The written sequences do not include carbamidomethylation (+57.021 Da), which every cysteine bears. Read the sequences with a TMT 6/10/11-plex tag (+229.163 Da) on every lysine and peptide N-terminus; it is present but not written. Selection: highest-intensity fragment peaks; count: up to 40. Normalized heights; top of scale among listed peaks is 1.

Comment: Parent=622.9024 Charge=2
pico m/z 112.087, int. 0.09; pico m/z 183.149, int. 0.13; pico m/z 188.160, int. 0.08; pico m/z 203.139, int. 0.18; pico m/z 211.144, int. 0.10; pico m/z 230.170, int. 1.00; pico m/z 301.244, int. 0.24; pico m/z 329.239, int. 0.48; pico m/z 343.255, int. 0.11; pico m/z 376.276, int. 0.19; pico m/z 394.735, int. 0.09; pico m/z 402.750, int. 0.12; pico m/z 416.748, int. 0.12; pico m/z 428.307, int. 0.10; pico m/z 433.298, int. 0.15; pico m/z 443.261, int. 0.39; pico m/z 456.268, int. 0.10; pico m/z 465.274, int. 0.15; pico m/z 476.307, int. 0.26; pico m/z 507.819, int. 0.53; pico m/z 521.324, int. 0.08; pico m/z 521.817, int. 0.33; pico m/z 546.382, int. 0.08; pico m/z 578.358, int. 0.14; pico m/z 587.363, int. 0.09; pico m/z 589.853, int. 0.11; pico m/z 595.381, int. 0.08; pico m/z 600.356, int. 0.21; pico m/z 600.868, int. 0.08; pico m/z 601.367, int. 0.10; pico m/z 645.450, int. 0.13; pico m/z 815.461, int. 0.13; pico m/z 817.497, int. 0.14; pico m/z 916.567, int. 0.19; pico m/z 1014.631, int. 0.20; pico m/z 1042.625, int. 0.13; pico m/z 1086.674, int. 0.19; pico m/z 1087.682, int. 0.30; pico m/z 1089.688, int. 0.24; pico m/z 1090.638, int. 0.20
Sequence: VVGDVLGK (confident)
Chemical formula: C51[13C]8H103N11[15N]2O15
Explained intensity: 39%
Backbone bonds with an ion: 6 of 7
Explained peaks: 230.170 cleaved tag, 301.244 a1, 329.239 b1, 376.276 y1, 428.307 b2, 433.298 y2, 546.382 y3, 600.356 b4, 601.367 b4 iso1, 645.450 y4, 817.497 y6, 916.567 y7

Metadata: The sample material stems from Synechococcus elongatus PCC 7942 = FACHB-805. Experimental condition: strain: PCC 7942; time: dusk; extract: soluble supernatant fraction. Digestion: trypsin. Tandem mass spectra were obtained on Orbitrap Fusion Lumos by means of HCD fragmentation.